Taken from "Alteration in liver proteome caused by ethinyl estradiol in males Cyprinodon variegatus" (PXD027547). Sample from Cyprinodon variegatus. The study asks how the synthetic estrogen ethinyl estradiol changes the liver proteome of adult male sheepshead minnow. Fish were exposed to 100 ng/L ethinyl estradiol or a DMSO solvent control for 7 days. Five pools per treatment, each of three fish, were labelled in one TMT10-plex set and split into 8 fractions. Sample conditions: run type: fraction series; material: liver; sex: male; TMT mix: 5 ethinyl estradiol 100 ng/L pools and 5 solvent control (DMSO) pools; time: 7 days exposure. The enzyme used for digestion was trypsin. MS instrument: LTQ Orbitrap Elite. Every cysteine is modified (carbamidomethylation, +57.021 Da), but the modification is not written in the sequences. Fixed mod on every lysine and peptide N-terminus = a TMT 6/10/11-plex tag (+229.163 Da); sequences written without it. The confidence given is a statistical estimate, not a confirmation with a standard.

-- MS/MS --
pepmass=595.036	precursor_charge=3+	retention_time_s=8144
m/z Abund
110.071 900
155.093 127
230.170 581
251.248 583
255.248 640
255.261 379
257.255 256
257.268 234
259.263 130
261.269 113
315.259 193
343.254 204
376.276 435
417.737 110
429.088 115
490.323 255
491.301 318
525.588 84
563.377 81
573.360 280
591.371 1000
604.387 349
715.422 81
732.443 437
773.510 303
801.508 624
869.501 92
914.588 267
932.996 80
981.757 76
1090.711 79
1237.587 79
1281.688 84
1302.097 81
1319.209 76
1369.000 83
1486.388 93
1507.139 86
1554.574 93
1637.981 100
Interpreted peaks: 376.276 [y1], 491.301 [y2], 604.387 [y3], 732.443 [y4], 869.501 [y5], 343.254 [b1], 490.323 [b2], 591.371 [b3], 801.508 [b5], 914.588 [b6], 715.422 [y4-NH3], 573.360 [b3-H2O], 315.259 [a1], 563.377 [a3], 773.510 [a5], 110.071 [H immonium], 230.170 [intact tag]
Assignment: IFTPLLHQIDK
Posterior probability: 99%
Not ruled out: none close
Modified residues: only the fixed ones; Calculated mass: 1782.0809 Da; Matched intensity: 63%; Bonds covered: 9 of 10; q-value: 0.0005; Protein: Glucose-6-phosphate 1-dehydrogenase (A0A3Q2D628); Residues: 462-472; Residues whose order the peaks leave open: P4-L5